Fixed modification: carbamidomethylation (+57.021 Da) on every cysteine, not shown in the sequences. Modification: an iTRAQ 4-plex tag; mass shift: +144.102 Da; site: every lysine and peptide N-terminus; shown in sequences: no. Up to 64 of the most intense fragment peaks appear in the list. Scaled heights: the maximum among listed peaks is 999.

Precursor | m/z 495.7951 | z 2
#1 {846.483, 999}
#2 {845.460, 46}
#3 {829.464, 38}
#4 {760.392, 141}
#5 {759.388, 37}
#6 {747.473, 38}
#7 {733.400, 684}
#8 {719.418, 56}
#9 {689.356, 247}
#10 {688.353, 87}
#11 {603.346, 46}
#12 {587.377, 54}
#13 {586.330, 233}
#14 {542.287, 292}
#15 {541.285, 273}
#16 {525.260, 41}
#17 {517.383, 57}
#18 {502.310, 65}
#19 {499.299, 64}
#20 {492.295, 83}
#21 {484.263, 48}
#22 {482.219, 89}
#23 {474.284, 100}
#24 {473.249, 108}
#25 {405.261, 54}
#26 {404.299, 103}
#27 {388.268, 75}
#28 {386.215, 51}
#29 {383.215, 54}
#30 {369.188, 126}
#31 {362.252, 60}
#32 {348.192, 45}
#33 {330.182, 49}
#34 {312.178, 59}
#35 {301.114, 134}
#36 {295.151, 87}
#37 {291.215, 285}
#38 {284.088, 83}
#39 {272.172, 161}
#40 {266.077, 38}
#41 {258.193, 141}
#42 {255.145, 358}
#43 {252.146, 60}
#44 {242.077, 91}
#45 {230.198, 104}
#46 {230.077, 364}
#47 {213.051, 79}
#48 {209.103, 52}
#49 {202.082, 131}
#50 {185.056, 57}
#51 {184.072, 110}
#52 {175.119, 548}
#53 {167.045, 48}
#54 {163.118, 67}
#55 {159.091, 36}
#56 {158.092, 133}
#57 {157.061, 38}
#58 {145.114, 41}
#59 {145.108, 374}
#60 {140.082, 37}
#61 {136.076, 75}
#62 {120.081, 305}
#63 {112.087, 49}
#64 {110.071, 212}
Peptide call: LFSLNPR [strong]
Modifications: only the fixed ones; Calculated mass: 989.5780 Da; Precursor mass error: -2.4 ppm; Share of listed intensity explained: 42%; Cleavages seen: 6 of 6; Order not shown by the fragments: none
Identified fragments:
112.087	imm. R-NH3
120.081	imm. F
145.108	tag ion
158.092	y1-NH3
175.119	y1
230.198	a1
255.145	y2-NH3
258.193	b1
272.172	y2
330.182	internal FSL-H2O
348.192	internal FSL
369.188	y3-NH3
386.215	y3
405.261	b2
474.284	b3-H2O
492.295	b3
499.299	y4
586.330	y5
719.418	b5
733.400	y6

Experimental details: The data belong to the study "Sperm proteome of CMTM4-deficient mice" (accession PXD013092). The specimen is from Mus musculus. Sample details: material: sperm; itraq mix: Cmtm4 knockout and wild type. Peptides were produced with trypsin as the protease. Recorded on Q Exactive.